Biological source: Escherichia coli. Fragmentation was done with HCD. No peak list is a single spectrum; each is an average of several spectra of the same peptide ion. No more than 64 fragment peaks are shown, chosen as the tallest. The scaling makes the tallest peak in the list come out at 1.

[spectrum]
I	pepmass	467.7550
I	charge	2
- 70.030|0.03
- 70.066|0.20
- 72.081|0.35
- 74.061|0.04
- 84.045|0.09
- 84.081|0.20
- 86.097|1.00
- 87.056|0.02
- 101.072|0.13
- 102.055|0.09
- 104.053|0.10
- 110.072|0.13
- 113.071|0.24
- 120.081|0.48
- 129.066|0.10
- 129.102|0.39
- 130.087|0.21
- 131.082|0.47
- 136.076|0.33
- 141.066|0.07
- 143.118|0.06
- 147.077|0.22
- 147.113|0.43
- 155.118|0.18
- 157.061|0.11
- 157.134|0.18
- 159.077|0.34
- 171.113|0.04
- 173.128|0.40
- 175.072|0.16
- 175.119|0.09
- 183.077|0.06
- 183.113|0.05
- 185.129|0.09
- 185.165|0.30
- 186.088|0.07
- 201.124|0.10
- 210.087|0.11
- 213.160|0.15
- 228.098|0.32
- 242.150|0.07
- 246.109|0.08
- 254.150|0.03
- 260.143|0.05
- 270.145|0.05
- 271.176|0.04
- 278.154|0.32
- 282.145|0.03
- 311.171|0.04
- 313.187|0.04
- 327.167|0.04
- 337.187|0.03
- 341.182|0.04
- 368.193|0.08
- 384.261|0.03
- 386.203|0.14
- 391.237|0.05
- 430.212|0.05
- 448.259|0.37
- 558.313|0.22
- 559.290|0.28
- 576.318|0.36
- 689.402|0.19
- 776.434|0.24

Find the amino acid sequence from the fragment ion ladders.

Precursor at m/z 467.7550 and 2+, hence neutral mass 933.495 Da.

y ladder, read from the C-terminal end, beginning with water plus a proton (19.018):
y1 147.113: +128.095 = K
y2 278.154: +131.041 = M
y3 391.237: +113.083 = L/I
y4 448.259: +57.022 = G
y5 576.318: +128.059 = Q
y6 689.402: +113.084 = L/I
y7 776.434: +87.032 = S
Final y -> MH+: 158.07 = possibly A + S, or G + T

The b series goes from the N-terminus, and its starting value is a proton (1.007):
b2 159.077: +158.070 = possibly A + S, or G + T
b3 246.109: +87.032 = S

What the steps support is (158.070 Da)SLQGLMK; they leave the rest open. Leu and Ile weigh the same, so both are written L.

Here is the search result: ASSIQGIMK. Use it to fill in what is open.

158.070 Da is AS, whose residues add up to 158.069.
Its calculated mass is 933.495 Da, and the precursor gives 933.495.

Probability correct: 0.99
Peak annotations: 84.045 is immonium Q-NH3, 84.081 is immonium K-NH3, 86.097 is immonium L/I, 101.072 is immonium Q, 104.053 is immonium M, 129.102 is y1-H2O, 130.087 is y1-NH3, 131.082 is a2, 141.066 is b2-H2O, 143.118 is internal GI-CO, 147.077 is internal SS-CO, 147.113 is y1, 157.061 is internal SS-H2O, 159.077 is b2, 171.113 is internal GI, 173.128 is internal SI-CO, 175.072 is internal SS, 183.113 is internal SI-H2O, 186.088 is internal QG, 201.124 is internal SI, 228.098 is b3-H2O, 242.150 is internal IQ, 246.109 is b3, 260.143 is y2-H2O, 278.154 is y2, 341.182 is b4-H2O, 386.203 is internal SIQG, 391.237 is y3, 430.212 is internal QGIM, 448.259 is y4, 559.290 is y5-NH3, 576.318 is y5, 689.402 is y6, 776.434 is y7